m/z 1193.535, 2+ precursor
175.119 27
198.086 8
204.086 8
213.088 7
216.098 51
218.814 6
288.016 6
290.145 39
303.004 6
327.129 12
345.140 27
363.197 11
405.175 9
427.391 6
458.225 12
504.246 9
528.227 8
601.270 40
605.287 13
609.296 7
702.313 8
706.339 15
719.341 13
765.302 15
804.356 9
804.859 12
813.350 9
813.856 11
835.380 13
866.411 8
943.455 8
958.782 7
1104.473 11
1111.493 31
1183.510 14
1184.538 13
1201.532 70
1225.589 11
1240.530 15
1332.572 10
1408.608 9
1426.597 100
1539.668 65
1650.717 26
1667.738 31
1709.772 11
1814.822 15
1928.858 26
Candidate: NTEINFQLGEEFEETSIDDR [very high]
Mods: none
Elemental formula: C101H152N26O41
Bond coverage: 15 of 19
Protein: Fatty acid-binding protein, brain (Fabp7, P51880)
Residues: 60-79
Species: Mus musculus
Fragment assignments:
175.119,y1+
198.086,b2-H2O+
216.098,b2+
290.145,y2+
327.129,b3-H2O+
345.140,b3+
405.175,y3+
458.225,b4+
504.246,int. EINF
605.287,y5+
702.313,b6-NH3+
706.339,y6+
719.341,b6+
835.380,y7+
943.455,b8-NH3+
1111.493,y9+
1184.538,p-H2O++
1240.530,y10+
1408.608,y12-H2O+
1426.597,y12+
1539.668,y13+
1650.717,y14-NH3+
1667.738,y14+
1814.822,y15+
1928.858,y16+
Likely also present: LGLGIDEDDPTVDDTSAAVTEEMPPLEGDDDTSR (3+, m/z 1192.53): y3+ 363.197, y7+ 765.302, y11+ 1201.532, b12+ 1225.589, y12+ 1332.572

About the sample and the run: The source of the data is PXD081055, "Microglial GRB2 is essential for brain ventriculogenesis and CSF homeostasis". Sampled organism(s): Mus musculus. Conditions of this sample: material: whole brain; genotype: microglia-specific Grb2 knockout (Cx3cr1-Cre Grb2 fl/fl); health: hydrocephalus. The protease here was trypsin. Fragment spectra were generated by HCD and measured on Q Exactive Plus.